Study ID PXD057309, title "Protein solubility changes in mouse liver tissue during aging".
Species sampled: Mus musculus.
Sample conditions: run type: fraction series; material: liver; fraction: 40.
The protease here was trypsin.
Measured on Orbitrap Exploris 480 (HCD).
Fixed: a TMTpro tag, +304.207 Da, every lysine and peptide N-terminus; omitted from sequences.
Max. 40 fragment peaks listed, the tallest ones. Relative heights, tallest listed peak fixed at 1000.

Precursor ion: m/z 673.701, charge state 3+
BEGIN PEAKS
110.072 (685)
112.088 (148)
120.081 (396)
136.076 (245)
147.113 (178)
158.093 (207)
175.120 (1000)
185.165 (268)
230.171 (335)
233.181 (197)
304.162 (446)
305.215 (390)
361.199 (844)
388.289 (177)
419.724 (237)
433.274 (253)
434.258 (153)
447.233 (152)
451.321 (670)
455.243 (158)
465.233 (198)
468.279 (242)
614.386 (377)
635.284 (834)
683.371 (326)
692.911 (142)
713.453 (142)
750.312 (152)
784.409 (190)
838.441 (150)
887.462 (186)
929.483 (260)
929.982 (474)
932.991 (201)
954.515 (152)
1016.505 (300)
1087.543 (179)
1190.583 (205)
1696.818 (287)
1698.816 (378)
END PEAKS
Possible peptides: {"QYAGLKDMAEER": "probable, 90%"}
Modified residues: only the fixed ones | Molecular formula: C75[13C]14H145N19[15N]4O27S | Monoisotopic mass: 2018.0752 Da | Intensity explained: 31% | Bond coverage: 5 of 11 | Species: Mus musculus | Order not shown by the fragments: Y2-K6, M8-E10
Matched peaks:
* 175.12 = y1+ +R
* 304.16 = y2+ +E
* 635.28 = y5+ +MAE
* 750.31 = y6+ +D
* 433.27 = b1+ +Q
* 692.91 = b7++
* 158.09 = y1-NH3+
* 112.09 = immonium R-NH3
* 136.08 = immonium Y
* 305.22 = tag ion